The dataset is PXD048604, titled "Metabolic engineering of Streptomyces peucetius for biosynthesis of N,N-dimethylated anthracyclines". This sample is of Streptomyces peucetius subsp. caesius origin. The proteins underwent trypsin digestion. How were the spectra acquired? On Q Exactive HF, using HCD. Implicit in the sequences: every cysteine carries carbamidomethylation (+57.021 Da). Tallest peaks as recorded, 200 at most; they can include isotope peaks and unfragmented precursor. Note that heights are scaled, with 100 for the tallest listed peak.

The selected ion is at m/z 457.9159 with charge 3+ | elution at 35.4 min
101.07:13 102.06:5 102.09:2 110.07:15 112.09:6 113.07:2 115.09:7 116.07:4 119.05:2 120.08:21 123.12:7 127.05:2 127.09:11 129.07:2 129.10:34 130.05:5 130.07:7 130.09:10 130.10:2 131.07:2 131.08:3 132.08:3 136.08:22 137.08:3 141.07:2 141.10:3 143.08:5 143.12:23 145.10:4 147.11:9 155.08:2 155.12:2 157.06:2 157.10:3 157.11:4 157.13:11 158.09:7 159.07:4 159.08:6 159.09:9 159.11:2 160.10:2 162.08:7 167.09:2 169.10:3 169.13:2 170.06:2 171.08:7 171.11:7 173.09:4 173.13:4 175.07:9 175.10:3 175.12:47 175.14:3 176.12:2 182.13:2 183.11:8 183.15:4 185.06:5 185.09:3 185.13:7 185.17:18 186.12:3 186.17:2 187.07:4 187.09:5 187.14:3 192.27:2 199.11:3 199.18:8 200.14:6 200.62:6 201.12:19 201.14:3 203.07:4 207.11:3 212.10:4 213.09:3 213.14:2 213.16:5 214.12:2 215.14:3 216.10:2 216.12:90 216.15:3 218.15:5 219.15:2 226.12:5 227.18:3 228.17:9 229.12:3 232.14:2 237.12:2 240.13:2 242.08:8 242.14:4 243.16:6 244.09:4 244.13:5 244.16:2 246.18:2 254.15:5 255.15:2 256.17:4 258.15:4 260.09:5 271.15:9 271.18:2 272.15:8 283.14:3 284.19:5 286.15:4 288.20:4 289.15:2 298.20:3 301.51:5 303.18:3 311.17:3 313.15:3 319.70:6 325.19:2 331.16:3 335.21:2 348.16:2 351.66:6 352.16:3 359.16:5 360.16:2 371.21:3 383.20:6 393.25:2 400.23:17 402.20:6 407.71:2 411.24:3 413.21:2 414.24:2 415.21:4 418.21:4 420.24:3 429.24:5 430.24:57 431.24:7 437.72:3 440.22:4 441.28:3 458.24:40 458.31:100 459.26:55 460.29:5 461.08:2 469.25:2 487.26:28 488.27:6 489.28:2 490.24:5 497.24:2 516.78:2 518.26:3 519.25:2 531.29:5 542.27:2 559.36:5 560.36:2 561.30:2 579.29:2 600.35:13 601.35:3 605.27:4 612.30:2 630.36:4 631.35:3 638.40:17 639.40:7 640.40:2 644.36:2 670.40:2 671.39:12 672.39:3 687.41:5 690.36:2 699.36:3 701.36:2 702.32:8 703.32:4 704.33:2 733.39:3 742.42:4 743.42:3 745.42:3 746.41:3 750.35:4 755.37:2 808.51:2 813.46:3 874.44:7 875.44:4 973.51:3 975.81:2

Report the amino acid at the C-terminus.
Residue: arginine (R).

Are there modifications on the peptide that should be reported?
No.

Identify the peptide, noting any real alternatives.
DSGVVTAAALSPQR - 99%

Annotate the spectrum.
101.07  imm(Q)
112.09  imm(R-NH3)
157.11  y1-H2O
158.09  y1-NH3
175.07  a2
175.12  y1
176.12  y1 isotope
185.06  b2-H2O
200.62  y3^2+
203.07  b2
214.12  AAA internal
226.12  SGV-H2O internal
242.08  b3-H2O
244.13  SGV internal
256.17  GVV internal
260.09  b3
286.15  y2-NH3
303.18  y2
313.15  SPQ internal
331.16  a4
359.16  b4
360.16  b4 isotope
383.20  y3-NH3
400.23  y3
469.25  y4-H2O
487.26  y4
488.27  y4 isotope
600.35  y5
601.35  y5 isotope
612.30  b7-H2O
671.39  y6
672.39  y6 isotope
742.42  y7
813.46  y8

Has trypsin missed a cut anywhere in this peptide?
None present.

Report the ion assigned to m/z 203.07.
The peak at m/z 203.07 is assigned to b2, which represents the first 2 residues (DS), charge 1+.

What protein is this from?
GuaB3 family IMP dehydrogenase-related protein (OGH68_21810, A0ABY6ID05), residues 129 to 142.